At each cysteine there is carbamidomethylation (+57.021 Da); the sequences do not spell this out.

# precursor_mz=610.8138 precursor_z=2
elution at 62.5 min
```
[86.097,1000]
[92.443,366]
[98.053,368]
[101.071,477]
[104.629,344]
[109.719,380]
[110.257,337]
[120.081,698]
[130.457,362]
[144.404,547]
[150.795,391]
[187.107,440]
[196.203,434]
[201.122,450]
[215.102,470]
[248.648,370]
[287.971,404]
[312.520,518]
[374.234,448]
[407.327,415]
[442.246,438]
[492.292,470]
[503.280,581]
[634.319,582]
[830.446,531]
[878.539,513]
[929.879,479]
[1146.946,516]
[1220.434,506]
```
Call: VDTGTIMEQVK - fairly confident, 90%
Modified residues: none
Formula: C51H89N13O19S
Explained intensity: 33%
Cleavages seen: 4 of 10
Protein: Mitochondrial import inner membrane translocase subunit (Tim13, A0A0B4KJH9)
Species: Sparus aurata
Measured neutral mass: 1219.613 Da
Order not fixed by the main ion series: V1-D2, T3-I6, Q9-K11
Fragment ions: 86.097 Imm-L/I | 101.071 Imm-Q | 187.107 a2 | 215.102 b2 | 374.234 y3 | 503.280 y4 | 634.319 y5 | 830.446 y7-18

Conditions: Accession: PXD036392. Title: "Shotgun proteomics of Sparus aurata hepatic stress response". This one is from Sparus aurata. Sample details: material: liver; trial: hypoxia; time: 48 h. The peptides result from digestion with trypsin. Instrument = Q Exactive.